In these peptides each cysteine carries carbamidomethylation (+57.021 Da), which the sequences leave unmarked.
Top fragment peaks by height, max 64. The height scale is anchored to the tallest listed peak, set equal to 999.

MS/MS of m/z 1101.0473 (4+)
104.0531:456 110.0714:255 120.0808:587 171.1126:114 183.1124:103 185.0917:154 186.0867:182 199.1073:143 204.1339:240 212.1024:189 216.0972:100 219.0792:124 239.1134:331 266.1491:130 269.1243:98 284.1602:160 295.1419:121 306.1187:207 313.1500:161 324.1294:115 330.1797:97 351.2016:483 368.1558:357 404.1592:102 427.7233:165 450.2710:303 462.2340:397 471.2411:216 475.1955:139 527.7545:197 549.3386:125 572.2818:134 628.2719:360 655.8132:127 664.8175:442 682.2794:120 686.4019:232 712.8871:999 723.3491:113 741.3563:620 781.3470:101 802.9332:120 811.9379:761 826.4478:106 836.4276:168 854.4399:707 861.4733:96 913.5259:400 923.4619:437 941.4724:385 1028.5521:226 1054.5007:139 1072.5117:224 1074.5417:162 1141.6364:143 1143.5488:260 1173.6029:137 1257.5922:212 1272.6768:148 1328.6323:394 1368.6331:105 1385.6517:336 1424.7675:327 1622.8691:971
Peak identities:
y2 204.13
y3 351.20
y4 450.27
y5 549.34
y6 686.40
y8 913.53
y9 1028.55
y10 1141.64
y12 1424.77
y12++ 712.89
y14 1622.87
y14++ 811.94
y15++ 861.47
b2 239.11
b3 368.16
b5 628.27
b6 741.36
b7 854.44
b7++ 427.72
b8 941.47
b8++ 471.24
b9 1072.51
b10 1143.55
b10++ 572.28
b11 1257.59
b12 1328.63
b12++ 664.82
b13 1385.65
y14-H2O++ 802.93
b6-H2O 723.35
b7-H2O 836.43
b8-H2O 923.46
b8-H2O++ 462.23
b9-H2O 1054.50
b9-H2O++ 527.75
b12-H2O++ 655.81
b13-NH3 1368.63
a7 826.45
PT-CO internal 171.11
AN internal 186.09
PT internal 199.11
PN internal 212.10
NT internal 216.10
SM internal 219.08
GPN internal 269.12
FF internal 295.14
PNT internal 313.15
SMAN internal 404.16
imm. M 104.05
imm. H 110.07
imm. F 120.08
Peptide matches:
- HTEPYLLSMANAGPNTN[Deamidated]GSQFFVTTVPTPWLDGK[Acetyl]HVVFGK: 70%
- HTEPYLLSMANAGPN[Deamidated]TNGSQFFVTTVPTPWLDGK[Acetyl]HVVFGK: 15%
Organism: Streptomyces coelicolor
Observed mass: 4400.160 Da

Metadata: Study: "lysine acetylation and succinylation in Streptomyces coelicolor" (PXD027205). The analysed material came from Streptomyces coelicolor. Conditions of this sample: strain: M145; material: mycelium cells; medium: TSB with 50 mM glucose; time: log phase, 2 days. Proteolysis was carried out with trypsin. MS/MS on Q Exactive HF-X, fragmentation by HCD.